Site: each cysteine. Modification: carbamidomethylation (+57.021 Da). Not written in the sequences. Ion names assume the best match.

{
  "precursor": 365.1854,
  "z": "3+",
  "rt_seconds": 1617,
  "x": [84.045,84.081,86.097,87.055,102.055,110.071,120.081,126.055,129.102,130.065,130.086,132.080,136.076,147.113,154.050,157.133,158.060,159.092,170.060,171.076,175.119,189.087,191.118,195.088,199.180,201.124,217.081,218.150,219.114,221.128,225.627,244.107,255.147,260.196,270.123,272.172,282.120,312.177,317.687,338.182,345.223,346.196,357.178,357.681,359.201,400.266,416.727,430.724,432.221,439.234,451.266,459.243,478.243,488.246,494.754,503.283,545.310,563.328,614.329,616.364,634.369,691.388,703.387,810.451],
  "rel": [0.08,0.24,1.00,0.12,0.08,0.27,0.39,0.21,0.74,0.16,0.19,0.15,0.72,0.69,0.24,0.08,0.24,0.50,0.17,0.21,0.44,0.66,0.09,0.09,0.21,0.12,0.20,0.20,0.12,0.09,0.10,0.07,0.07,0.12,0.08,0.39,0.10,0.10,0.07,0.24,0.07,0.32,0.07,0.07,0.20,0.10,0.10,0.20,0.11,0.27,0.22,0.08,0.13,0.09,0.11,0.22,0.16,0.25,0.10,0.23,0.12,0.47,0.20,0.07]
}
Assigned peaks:
175.12,y1
272.17,y2
400.27,y3
563.33,y4
634.37,y5
317.69,y5^2
691.39,y6
346.20,y6^2
439.23,y7^2
217.08,b2
255.15,y2-NH3
430.72,y7-NH3^2
494.75,y8-H2O^2
189.09,a2
84.05,immonium E-H2O
84.08,immonium K-NH3
102.06,immonium E
136.08,immonium Y
159.09,immonium W
Candidate peptides: {"SEWGAYKPR": "high, 99%"}
Theoretical neutral mass: 1092.5352 Da; Explained intensity: 38%; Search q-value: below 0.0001; Source protein: Peptidoglycan-recognition protein (100117452, A0A7M6UDC7); Protein positions: 37-45; Protein's organism: Nasonia vitripennis; Precursor neutral mass: 1092.534 Da; Residues the ladder does not order: S1-E2

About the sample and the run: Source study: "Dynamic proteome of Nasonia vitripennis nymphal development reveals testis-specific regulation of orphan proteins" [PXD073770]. The sample was sourced from Nasonia vitripennis. Digestion protease: trypsin. The measurements were made on Q Exactive HF.